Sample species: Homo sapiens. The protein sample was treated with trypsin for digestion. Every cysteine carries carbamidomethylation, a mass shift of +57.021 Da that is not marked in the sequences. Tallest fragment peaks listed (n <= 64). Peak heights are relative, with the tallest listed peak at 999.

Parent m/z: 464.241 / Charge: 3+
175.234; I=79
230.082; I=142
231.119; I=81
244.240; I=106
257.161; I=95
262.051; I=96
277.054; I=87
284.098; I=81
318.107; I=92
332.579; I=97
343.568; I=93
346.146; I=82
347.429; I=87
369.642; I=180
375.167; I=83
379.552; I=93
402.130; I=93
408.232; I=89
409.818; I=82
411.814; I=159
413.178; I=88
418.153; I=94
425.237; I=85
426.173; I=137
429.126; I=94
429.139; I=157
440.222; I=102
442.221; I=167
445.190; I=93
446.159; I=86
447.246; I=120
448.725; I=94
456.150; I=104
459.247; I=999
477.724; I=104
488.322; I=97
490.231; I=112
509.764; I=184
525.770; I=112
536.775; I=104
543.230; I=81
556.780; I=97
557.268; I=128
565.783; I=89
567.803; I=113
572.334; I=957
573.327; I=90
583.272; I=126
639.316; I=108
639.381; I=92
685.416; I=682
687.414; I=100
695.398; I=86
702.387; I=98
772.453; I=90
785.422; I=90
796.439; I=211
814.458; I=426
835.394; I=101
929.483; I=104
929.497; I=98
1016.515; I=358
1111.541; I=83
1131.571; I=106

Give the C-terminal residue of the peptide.
Arginine (R).

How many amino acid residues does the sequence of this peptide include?
It contains 11 residues.

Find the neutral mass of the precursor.
Take the m/z, subtract 1.00728, multiply what remains by 3, and you get 1389.701 Da.

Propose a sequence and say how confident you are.
IFNSDELIHFR 0.99

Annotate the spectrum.
442.221 = y3-NH3+; 445.190 = internal-SDEL; 459.247 = y3+; 556.780 = y9-H2O++; 557.268 = y9-NH3++; 565.783 = y9++; 572.334 = y4+; 639.316 = y10++; 685.416 = y5+; 796.439 = y6-H2O+; 814.458 = y6+; 929.483 = y7+; 1016.515 = y8+

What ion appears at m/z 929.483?
m/z 929.483, ion y7+, the last 7 residues (DELIHFR), charge 1+.